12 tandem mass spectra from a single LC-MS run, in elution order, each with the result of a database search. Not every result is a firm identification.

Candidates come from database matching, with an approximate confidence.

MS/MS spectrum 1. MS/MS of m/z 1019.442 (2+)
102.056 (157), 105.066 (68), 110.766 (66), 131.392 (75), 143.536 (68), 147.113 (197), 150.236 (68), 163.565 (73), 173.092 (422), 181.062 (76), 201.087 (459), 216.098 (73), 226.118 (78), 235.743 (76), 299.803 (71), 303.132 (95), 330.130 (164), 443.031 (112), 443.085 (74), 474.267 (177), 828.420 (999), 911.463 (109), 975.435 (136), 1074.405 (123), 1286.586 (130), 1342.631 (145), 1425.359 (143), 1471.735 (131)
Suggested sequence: AEESSQSTENM[Oxidation]PQENNVK [very likely]
Explained peaks: imm. E at 102.056; y1 at 147.113; a2 at 173.092; b2 at 201.087; int(SQ) at 216.098; int(PQ) at 226.118; int(SSQ) at 303.132; b3 at 330.130; y4 at 474.267; y7 at 828.420; y8-CH4SO at 911.463; y12-CH4SO at 1342.631

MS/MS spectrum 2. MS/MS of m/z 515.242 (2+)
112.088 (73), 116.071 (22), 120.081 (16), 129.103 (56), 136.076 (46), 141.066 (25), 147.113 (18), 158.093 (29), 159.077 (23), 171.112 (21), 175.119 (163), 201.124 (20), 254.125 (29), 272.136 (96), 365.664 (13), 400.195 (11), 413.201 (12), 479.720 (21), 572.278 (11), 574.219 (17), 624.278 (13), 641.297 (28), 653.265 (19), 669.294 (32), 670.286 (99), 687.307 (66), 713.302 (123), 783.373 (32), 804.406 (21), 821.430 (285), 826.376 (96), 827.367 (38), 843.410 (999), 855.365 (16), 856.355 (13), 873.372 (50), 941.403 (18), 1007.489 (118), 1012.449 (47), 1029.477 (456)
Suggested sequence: ADLGAYQNR, carrying a sodium ion in place of a proton (+21.982 Da) at an undetermined site [toss-up]
Explained peaks: imm. R-NH3 at 112.088; imm. Y at 136.076; y1-NH3 at 158.093; y1 at 175.119; y2-NH3 at 272.136; y3-NH3 at 400.195; y8++ at 479.720; y7-NH3 at 804.406; y7 at 821.430; a8 at 827.367; b8 at 855.365; y8-NH3 at 941.403; prec at 1029.477

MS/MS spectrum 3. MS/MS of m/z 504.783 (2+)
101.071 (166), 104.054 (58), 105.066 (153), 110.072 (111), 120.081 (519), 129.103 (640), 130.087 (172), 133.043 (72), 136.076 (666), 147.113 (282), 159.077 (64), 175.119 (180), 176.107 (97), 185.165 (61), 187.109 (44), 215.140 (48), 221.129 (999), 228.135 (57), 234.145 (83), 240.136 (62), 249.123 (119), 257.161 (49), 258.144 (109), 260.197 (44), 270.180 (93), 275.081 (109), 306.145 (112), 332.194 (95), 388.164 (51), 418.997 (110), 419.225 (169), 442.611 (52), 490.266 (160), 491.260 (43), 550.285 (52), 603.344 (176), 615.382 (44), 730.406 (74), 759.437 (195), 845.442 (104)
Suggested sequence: TFGVLASGQK via the M+1 peak [near certain]
Explained peaks: imm. Q at 101.071; imm. F at 120.081; y1-H2O at 129.103; y1-NH3 at 130.087; y1 at 147.113; int(AS) at 159.077; a2 at 221.129; b2 at 249.123; y2-H2O at 257.161; y2-NH3 at 258.144; int(GVL) at 270.180; b3 at 306.145; y3 at 332.194; y4 at 419.225; y5 at 490.266; y6 at 603.344; y8 at 759.437

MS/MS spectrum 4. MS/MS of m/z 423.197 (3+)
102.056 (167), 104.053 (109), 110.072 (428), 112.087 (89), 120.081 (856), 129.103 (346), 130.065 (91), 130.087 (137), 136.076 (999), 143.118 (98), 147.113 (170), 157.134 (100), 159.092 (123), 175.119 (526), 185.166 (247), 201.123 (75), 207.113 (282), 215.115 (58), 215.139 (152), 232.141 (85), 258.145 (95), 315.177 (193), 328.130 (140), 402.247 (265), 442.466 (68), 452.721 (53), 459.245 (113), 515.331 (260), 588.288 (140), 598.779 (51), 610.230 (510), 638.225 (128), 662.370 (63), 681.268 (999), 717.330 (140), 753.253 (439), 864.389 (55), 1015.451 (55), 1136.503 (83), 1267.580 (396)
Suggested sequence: AYEVHDLGIGR, carrying a calcium ion in place of two protons (+37.947 Da) at an undetermined site [very likely]
Explained peaks: imm. E at 102.056; imm. H at 110.072; imm. R-NH3 at 112.087; imm. Y at 136.076; y1 at 175.119; a2 at 207.113; y2-NH3 at 215.115; y2 at 232.141; y4 at 402.247; y8++ at 452.721; y5 at 515.331; y10++ at 598.779; b6 at 753.253; prec at 1267.580

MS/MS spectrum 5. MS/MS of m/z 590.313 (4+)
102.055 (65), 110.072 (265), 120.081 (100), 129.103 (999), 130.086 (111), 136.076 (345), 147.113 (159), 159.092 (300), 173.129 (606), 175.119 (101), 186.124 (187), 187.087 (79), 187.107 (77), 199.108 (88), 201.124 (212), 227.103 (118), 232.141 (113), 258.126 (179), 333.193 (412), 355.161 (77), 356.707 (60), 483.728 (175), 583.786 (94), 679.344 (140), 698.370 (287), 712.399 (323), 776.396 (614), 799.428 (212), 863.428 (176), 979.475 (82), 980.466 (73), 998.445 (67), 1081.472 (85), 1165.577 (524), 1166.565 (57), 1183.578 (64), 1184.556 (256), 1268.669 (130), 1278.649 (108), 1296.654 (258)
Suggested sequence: GKIDFHPETGTLVVSPEQM[Oxidation]KK via the M+1 peak [very likely]
Explained peaks: imm. E at 102.055; imm. H at 110.072; imm. F at 120.081; y1-H2O at 129.103; y1-NH3 at 130.086; y1 at 147.113; b2 at 186.124; b4-NH3++ at 199.108; int(PEQ) at 355.161; b11-NH3++ at 583.786; y5 at 679.344; b6 at 698.370; y6-CH4SO at 712.399; y6 at 776.396; y7-CH4SO at 799.428; y7 at 863.428; b11-H2O at 1165.577; b11-NH3 at 1166.565; b11 at 1183.578; a12 at 1268.669; b12-H2O at 1278.649; b12 at 1296.654

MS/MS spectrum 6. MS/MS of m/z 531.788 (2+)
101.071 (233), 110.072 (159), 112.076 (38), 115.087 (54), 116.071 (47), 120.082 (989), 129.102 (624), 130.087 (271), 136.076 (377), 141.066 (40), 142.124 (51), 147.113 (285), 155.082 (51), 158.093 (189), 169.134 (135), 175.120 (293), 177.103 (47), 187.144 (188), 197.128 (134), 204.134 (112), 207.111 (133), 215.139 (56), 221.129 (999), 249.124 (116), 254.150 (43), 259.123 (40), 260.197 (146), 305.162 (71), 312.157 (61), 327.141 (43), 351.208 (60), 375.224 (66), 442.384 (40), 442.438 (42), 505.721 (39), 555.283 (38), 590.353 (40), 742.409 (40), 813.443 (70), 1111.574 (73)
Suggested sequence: TFANGPVDLK via the M+1 peak [near certain]
Explained peaks: imm. F at 120.082; y1-H2O at 129.102; y1-NH3 at 130.087; y1 at 147.113; int(GP) at 155.082; int(PV-CO) at 169.134; int(PV) at 197.128; a2 at 221.129; b2 at 249.124; int(GPV) at 254.150; y2 at 260.197; int(PVD) at 312.157; y3 at 375.224; y7 at 742.409; y8 at 813.443

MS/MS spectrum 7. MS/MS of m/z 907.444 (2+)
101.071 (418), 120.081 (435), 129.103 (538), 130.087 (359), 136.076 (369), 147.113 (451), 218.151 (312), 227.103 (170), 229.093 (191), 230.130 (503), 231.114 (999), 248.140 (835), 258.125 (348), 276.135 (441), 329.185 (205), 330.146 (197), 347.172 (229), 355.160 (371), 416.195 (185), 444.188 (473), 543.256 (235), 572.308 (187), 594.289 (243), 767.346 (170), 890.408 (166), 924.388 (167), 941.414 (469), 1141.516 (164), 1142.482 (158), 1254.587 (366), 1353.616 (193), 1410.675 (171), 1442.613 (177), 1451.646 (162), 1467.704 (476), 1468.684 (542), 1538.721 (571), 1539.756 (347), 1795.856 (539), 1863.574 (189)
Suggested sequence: QFAGGVIMDVTTPEQAK and a sodium ion in place of a proton (+21.982 Da), position not fixed by the fragments [very likely]
Explained peaks: a1 at 101.071; imm. F at 120.081; y1-H2O at 129.103; y1-NH3 at 130.087; y1 at 147.113; y2 at 218.151; int(PE) at 227.103; a2 at 248.140; b2-H2O at 258.125; b2 at 276.135; y3-NH3 at 329.185; b3-NH3 at 330.146; b3 at 347.172; int(PEQ) at 355.160; b5-NH3 at 444.188; b6-NH3 at 543.256; y5 at 572.308; b9-NH3 at 924.388; b9 at 941.414; b11 at 1141.516; y11 at 1254.587; y13 at 1410.675; b14-NH3 at 1451.646; y14 at 1467.704; b14 at 1468.684; y15 at 1538.721

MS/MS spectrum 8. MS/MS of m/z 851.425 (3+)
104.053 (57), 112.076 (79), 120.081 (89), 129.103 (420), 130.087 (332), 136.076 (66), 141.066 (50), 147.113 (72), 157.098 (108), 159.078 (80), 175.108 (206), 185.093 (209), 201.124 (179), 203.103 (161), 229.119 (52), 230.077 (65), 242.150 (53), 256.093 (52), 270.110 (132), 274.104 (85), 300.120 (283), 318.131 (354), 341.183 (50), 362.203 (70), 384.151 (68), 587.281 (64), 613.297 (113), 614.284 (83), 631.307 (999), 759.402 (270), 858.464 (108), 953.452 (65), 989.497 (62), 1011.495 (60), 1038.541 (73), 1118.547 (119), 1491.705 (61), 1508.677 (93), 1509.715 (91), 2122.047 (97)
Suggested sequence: TTDITGTIQLPDGVEMVKPGDNTK, carrying a sodium ion in place of a proton (+21.982 Da) at an undetermined site [toss-up]
Explained peaks: imm. M at 104.053; y1-H2O at 129.103; y1-NH3 at 130.087; int(TG-H2O) at 141.066; y1 at 147.113; int(GV) at 157.098; int(TG) at 159.078; a2 at 175.108; b2-H2O at 185.093; int(DI-CO) at 201.124; b2 at 203.103; int(DI) at 229.119; int(DN) at 230.077; int(IQ) at 242.150; int(PGD) at 270.110; b3-H2O at 300.120; b3 at 318.131; y3 at 362.203; int(PGDN) at 384.151; y6-H2O at 613.297; y6-NH3 at 614.284; y6 at 631.307; y7 at 759.402; y8 at 858.464; y9 at 989.497; y10 at 1118.547; y20 at 2122.047

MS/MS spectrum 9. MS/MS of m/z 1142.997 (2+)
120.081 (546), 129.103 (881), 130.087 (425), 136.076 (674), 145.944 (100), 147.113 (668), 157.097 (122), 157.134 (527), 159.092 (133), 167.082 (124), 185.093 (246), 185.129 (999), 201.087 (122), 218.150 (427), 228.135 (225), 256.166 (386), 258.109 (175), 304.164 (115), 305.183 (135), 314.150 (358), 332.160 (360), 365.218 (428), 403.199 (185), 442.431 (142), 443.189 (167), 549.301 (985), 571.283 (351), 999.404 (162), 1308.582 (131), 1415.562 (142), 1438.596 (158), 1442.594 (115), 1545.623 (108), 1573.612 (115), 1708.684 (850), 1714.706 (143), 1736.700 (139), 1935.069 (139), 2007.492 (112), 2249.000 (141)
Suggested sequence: LAAEGENYEWQEMYPSFAK plus a sodium ion in place of a proton (+21.982 Da), site not determined [very likely]
Explained peaks: imm. F at 120.081; y1-H2O at 129.103; y1-NH3 at 130.087; imm. Y at 136.076; y1 at 147.113; int(PS-CO) at 157.097; a2 at 157.134; imm. W at 159.092; int(PS-H2O) at 167.082; int(PS) at 185.093; b2 at 185.129; int(AE) at 201.087; y2 at 218.150; b3 at 256.166; int(QE) at 258.109; int(PSF-H2O) at 314.150; int(PSF) at 332.160; y3 at 365.218; int(PSFA) at 403.199; y5 at 549.301; b6 at 571.283; b9 at 999.404; b12 at 1442.594; a13 at 1545.623; b13 at 1573.612; a14 at 1708.684; y13 at 1714.706; b14 at 1736.700

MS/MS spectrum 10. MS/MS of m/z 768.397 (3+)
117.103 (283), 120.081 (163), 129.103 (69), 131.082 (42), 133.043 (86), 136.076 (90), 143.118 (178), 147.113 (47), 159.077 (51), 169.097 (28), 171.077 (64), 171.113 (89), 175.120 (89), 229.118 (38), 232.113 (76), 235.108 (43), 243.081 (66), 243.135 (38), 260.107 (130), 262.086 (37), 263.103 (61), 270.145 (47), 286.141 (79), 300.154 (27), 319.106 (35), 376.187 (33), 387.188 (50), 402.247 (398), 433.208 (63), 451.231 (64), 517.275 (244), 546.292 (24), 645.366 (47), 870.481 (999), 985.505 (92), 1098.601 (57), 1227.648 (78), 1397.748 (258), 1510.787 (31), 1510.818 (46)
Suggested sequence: VC[Carbamidomethyl]TGLDFLGLEIDPQKN[Deamidated]NIR [likely]; alternatively VC[Carbamidomethyl]TGLDFLGLEIDPQKNN[Deamidated]IR [long shot]
The site of the modification is ambiguous.
Explained peaks for the leading candidate: imm. F at 120.081; int(TG-CO) at 131.082; imm. C(cam) at 133.043; int(GL-CO) at 143.118; int(TG) at 159.077; int(GL) at 171.113; y1 at 175.120; int(LD) at 229.118; a2 at 232.113; int(DF-CO) at 235.108; int(LE) at 243.135; b2 at 260.107; int(C[Carbamidomethyl]T) at 262.086; int(DF) at 263.103; int(GLD) at 286.141; int(GLE) at 300.154; int(C[Carbamidomethyl]TG) at 319.106; int(LDF) at 376.187; int(TGLD) at 387.188; y3 at 402.247; int(GLDF) at 433.208; y4 at 517.275; y5 at 645.366; y7 at 870.481; y8 at 985.505; y9 at 1098.601; y10 at 1227.648; y12 at 1397.748; y13 at 1510.818

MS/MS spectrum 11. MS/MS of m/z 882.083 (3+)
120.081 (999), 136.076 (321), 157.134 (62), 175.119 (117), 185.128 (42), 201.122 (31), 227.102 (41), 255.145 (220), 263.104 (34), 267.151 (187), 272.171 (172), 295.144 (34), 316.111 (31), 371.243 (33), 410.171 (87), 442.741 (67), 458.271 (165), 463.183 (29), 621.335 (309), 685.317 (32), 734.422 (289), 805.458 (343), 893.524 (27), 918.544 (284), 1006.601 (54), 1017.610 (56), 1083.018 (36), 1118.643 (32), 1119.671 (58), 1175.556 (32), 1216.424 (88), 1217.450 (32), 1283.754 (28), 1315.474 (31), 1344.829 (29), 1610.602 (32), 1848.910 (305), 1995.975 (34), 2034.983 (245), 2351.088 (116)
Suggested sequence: FFDAEGEPEGDFYTVLALYSVPR + a sodium ion in place of a proton (+21.982 Da) (site open) [very likely]
Explained peaks: imm. F at 120.081; imm. Y at 136.076; int(LA-CO) at 157.134; y1 at 175.119; int(LA) at 185.128; int(TV) at 201.122; int(EP) at 227.102; y2-NH3 at 255.145; int(FD) at 263.104; a2 at 267.151; y2 at 272.171; b2 at 295.144; int(DAE) at 316.111; y3 at 371.243; b3 at 410.171; y4 at 458.271; int(FDAE) at 463.183; y5 at 621.335; y6 at 734.422; y7 at 805.458; y8 at 918.544; y9 at 1017.610; y10 at 1118.643; y21++ at 1175.556; b11 at 1216.424; y16 at 1848.910; y18 at 2034.983

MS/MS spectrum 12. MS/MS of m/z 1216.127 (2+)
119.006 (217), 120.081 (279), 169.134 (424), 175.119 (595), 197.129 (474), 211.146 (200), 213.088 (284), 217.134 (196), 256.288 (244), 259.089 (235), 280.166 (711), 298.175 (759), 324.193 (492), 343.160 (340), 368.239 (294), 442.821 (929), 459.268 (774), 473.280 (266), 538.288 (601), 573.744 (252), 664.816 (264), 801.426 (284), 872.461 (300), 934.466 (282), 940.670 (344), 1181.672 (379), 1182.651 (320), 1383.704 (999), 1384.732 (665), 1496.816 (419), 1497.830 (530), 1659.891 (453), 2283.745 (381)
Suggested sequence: INDPVTMYLSDLFTTFVNLAR via the M+1 peak [very likely]
Explained peaks: imm. F at 120.081; y1 at 175.119; int(PVT-H2O) at 280.166; int(PVT) at 298.175; b3 at 343.160; y4 at 473.280; y10 at 1181.672; y12 at 1383.704; y13 at 1496.816; y13 13C at 1497.830; y14 at 1659.891

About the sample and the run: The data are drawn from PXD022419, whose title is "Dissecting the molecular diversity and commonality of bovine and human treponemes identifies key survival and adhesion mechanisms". The sample: material: cell pellet. Cleaved with trypsin. What were the spectra measured on? Q Exactive.